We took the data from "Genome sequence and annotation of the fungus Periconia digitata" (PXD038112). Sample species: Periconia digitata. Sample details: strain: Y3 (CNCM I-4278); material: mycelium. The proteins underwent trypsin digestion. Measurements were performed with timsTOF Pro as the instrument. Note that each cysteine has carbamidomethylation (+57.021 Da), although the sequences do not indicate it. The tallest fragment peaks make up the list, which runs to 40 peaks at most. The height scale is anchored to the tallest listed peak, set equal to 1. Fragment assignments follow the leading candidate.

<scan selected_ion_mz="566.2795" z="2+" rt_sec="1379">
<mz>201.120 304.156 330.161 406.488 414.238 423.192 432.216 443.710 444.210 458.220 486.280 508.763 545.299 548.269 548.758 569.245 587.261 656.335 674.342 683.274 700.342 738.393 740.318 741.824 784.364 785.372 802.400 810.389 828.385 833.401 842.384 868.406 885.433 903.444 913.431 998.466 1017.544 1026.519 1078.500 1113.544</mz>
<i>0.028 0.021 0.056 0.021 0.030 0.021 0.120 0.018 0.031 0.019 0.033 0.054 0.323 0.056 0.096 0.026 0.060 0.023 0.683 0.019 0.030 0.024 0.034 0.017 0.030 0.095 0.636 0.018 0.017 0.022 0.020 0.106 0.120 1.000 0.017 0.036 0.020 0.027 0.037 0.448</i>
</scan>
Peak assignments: y2 304.156; y3 432.216; y4 545.299; y5 674.342; y6 802.400; y7 903.444; y8++ 508.763; b3 330.161; b4 458.220; b5 587.261; b6 700.342; y5-H2O 656.335; y6-NH3 785.372; y7-H2O 885.433; y7-NH3++ 443.710; b5-H2O 569.245; b7-H2O 810.389; a2 201.120
ID: DLTQELQER - firm, 99%
Modifications: none
Formula: C46H78N14O19
Neutral mass: 1130.544 Da